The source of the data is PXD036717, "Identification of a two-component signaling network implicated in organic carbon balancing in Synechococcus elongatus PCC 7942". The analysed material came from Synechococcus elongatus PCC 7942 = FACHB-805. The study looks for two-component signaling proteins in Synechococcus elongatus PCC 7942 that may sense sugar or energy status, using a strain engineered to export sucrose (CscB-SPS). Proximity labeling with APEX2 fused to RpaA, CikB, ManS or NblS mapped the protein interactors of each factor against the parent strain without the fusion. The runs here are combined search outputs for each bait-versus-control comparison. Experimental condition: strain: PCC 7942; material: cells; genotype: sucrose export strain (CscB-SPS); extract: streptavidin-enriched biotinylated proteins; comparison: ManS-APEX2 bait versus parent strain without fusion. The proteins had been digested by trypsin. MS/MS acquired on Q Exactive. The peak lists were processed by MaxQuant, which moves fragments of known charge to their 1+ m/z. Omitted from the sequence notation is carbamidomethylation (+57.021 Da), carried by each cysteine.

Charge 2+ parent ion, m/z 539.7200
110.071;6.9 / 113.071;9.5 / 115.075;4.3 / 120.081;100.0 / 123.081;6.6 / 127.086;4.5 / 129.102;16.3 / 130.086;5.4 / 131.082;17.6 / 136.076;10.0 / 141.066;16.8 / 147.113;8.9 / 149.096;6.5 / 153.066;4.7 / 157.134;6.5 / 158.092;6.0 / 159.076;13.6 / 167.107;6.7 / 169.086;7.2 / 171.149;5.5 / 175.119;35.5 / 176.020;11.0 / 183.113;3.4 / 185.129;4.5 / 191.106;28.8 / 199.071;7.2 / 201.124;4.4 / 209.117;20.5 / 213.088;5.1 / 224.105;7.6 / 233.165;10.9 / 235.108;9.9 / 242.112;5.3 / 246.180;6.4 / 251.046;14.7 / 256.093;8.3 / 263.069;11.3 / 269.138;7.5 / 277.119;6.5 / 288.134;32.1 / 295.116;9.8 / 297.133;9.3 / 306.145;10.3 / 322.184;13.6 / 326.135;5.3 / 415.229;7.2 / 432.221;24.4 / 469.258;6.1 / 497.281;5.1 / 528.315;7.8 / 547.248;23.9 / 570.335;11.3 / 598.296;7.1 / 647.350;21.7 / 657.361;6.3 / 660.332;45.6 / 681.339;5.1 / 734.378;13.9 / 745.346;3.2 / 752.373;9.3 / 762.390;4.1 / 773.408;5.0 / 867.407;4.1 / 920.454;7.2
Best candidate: M[+15.9949]DAM[+15.9949]EFFR (0.99)
Modified residues: oxidation on M1 and oxidation on M4
Elemental formula: C46H67N11O15S2
Calculated monoisotopic mass: 1077.4260 Da
Annotation: 175.119 (y_1 +R), 322.184 (y_2 +F), 469.258 (y_3 +F), 598.296 (y_4 +E), 745.346 (y_5 +M[+15.9949]), 263.069 (b_2 +M[+15.9949]D), 158.092 (y_1-17), 681.339 (y_5-64), 752.373 (y_6-64), 199.071 (b_2-64), 120.081 (imm. F)